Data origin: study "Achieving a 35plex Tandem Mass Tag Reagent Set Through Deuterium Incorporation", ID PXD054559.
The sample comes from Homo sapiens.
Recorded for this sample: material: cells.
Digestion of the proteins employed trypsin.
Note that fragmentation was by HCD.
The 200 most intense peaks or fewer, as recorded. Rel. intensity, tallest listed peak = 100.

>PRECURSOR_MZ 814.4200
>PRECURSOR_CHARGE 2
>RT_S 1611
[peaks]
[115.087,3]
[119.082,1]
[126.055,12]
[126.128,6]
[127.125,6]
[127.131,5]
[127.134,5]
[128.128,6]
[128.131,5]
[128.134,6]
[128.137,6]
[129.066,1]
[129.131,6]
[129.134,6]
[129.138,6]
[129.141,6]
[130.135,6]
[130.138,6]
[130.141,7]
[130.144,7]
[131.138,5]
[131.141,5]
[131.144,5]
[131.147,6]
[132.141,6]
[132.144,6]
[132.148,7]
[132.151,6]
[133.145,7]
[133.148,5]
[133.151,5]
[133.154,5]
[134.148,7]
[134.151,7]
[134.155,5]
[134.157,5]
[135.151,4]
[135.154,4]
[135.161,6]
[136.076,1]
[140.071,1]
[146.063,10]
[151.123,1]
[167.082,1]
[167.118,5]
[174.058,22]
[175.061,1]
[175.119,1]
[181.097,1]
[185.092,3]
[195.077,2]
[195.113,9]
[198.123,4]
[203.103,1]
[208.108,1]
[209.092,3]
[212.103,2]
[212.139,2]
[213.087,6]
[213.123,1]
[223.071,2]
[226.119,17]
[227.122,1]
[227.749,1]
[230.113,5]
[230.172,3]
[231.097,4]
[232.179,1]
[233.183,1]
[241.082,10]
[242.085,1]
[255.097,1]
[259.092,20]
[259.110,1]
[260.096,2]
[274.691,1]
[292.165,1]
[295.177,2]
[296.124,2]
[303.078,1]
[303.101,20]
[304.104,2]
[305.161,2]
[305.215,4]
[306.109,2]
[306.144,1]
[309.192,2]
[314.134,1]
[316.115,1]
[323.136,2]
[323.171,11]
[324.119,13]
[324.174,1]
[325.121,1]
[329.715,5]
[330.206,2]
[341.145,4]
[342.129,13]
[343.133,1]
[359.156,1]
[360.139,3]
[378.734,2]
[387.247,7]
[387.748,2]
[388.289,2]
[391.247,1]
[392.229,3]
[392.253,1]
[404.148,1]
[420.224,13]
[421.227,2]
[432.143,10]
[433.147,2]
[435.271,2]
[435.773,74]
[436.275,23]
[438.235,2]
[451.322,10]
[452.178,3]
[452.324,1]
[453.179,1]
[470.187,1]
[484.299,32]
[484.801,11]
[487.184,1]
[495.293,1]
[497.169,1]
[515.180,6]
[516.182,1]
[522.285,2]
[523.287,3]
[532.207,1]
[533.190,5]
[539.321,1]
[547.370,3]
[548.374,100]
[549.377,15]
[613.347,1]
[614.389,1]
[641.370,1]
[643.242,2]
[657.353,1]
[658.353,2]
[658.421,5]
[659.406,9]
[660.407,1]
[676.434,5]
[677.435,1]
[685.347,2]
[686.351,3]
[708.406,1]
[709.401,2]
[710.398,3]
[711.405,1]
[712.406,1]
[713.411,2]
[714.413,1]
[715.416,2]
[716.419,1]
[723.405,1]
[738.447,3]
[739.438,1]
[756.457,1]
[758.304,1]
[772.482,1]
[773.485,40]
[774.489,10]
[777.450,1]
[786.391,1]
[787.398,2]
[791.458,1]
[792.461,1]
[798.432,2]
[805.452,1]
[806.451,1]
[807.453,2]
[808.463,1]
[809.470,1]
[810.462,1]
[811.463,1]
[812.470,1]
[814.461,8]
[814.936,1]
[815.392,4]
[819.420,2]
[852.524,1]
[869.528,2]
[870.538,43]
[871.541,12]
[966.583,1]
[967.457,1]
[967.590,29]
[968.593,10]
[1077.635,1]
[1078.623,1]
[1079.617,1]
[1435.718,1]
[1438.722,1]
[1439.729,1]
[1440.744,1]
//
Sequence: [Acetyl]-MEETQPPPQPK[TMTpro], 99%
Formula: C65[13C]7H115N15[15N]2O23S
Calculated mass: 1626.8248 Da
Precursor mass error: +0.4 ppm
Backbone bonds with an ion: 10 of 10
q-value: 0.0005
Taxon: Homo sapiens
Measured neutral mass: 1626.825 Da
Order not shown by the fragments: none
What each peak is: 126.128 reporter ion, 127.125 reporter ion, 127.131 reporter ion, 127.134 reporter ion, 128.128 reporter ion, 128.131 reporter ion, 128.134 reporter ion, 128.137 reporter ion, 129.131 reporter ion, 129.134 reporter ion, 129.138 reporter ion, 129.141 reporter ion, 130.135 reporter ion, 130.138 reporter ion, 130.141 reporter ion, 130.144 reporter ion, 131.138 reporter ion, 131.141 reporter ion, 131.144 reporter ion, 131.147 reporter ion, 132.141 reporter ion, 132.144 reporter ion, 132.148 reporter ion, 132.151 reporter ion, 133.145 reporter ion, 133.148 reporter ion, 133.151 reporter ion, 133.154 reporter ion, 134.148 reporter ion, 134.151 reporter ion, 134.155 reporter ion, 134.157 reporter ion, 135.151 reporter ion, 135.154 reporter ion, 135.161 reporter ion, 146.063 a1, 167.118 internal PP-CO, 174.058 b1, 175.061 b1 13C, 195.113 internal PP, 198.123 internal QP-CO, 203.103 internal ET-CO, 212.103 internal TQ-H2O, 213.087 internal ET-H2O, 226.119 internal QP, 227.122 internal QP 13C, 230.113 internal TQ, 231.097 internal ET, 241.082 internal EE-H2O, 242.085 internal EE-H2O 13C, 259.092 internal EE, 260.096 internal EE 13C, 292.165 internal PPP, 303.101 b2, 304.104 b2 13C, 305.215 whole tag, 323.171 internal QPP, 324.174 internal QPP 13C, 341.145 internal ETQ-H2O, 342.129 internal EET-H2O, 343.133 internal EET-H2O 13C, 359.156 internal ETQ, 360.139 internal EET, 404.148 a3, 420.224 internal QPPP, 421.227 internal QPPP 13C, 432.143 b3, 433.147 b3 13C, 435.773 y5++, 436.275 y5++ 13C, 451.322 y1, 452.324 y1 13C, 484.299 y6++, 484.801 y6++ 13C, 515.180 b4-H2O, 516.182 b4-H2O 13C, 533.190 b4, 548.374 y2, 549.377 y2 13C, 643.242 b5-H2O, 658.421 y3-H2O, 659.406 y3-NH3, 660.407 y3-NH3 13C, 676.434 y3, 677.435 y3 13C, 756.457 y4-NH3, 758.304 b6, 773.485 y4, 774.489 y4 13C, 870.538 y5, 871.541 y5 13C, 967.590 y6, 968.593 y6 13C, 1078.623 y7-NH3, 1079.617 y7-NH3 13C